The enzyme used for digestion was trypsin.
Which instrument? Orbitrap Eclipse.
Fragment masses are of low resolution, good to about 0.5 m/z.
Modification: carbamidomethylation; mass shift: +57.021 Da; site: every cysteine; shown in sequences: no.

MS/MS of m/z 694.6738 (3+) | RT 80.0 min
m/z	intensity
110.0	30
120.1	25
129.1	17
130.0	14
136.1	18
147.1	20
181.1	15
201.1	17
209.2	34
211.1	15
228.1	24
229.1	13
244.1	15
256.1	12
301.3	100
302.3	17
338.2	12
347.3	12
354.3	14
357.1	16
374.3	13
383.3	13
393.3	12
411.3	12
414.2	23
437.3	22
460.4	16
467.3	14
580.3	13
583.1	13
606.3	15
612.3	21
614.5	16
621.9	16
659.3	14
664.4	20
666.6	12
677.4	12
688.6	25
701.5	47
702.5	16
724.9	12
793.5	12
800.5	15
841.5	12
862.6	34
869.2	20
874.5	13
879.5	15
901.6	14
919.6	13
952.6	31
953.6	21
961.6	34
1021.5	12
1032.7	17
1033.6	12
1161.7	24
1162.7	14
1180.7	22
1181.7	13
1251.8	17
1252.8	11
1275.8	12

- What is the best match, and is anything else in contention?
  EVYQGSEVECTVSSLLPGK [99%]

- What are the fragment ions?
  147.1 = y1; 301.3 = y3; 414.2 = y4; 614.5 = y6; 701.5 = y7; 800.5 = y8; 901.6 = y9; 664.4 = b6; 793.5 = b7; 1021.5 = b9; 211.1 = b2-H2O; 374.3 = b3-H2O; 874.5 = b8-H2O; 201.1 = a2; 136.1 = imm Y; 702.5 = y7 iso1

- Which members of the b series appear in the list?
  b6, b7 and b9.

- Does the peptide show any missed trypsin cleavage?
  None.

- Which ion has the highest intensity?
  The ion y3 accounts for m/z 301.3: the last 3 residues (PGK), charge 1+.

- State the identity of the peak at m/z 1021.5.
  It is b9 at m/z 1021.5: the first 9 residues (EVYQGSEVE), charge 1+.